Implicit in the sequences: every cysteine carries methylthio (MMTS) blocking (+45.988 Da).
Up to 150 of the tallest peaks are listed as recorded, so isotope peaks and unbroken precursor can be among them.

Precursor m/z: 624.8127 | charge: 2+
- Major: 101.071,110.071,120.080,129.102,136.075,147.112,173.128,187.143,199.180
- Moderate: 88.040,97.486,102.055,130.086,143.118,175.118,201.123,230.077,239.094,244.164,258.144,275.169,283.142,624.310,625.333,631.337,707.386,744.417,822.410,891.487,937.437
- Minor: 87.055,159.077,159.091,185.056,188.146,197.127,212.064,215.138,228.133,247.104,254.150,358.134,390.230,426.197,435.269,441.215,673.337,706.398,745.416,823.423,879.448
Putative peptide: DNQFINELQK (almost certain)
Modified residues: none; Formula: C54H85N15O19; Calculated mass: 1247.6146 Da; Precursor error: -3.0 ppm; Explained intensity: 43%; Backbone bonds with an ion: 6 of 9; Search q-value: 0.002; Protein match: tRNA (32-2'-O)-methyltransferase regulator TRM732 (TRM732, Q03496); Taxon: Saccharomyces cerevisiae
Interpreted peaks: y1-18 = 129.10, immonium F = 120.08, y1 = 147.11, immonium Q = 101.07, y6 = 744.42, y5 = 631.34, y7 = 891.49, immonium E = 102.06, b2 = 230.08, a1 = 88.04, y2 = 275.17, y1-17 = 130.09, y2-17 = 258.14, b3 = 358.13, immonium N = 87.06, b2-18 = 212.06, y6 M+1 = 745.42

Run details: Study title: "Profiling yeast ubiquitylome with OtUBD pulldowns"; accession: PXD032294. Species: Saccharomyces cerevisiae. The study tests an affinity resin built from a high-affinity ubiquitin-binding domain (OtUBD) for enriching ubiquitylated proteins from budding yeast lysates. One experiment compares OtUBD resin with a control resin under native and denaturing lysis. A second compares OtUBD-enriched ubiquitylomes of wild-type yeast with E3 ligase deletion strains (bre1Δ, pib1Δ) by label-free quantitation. The sample: material: whole cell lysate, affinity pulldown eluate; medium: YPD; time: mid-exponential phase. The proteins had been digested by trypsin. The mass spectrometer used for acquisition was Q Exactive.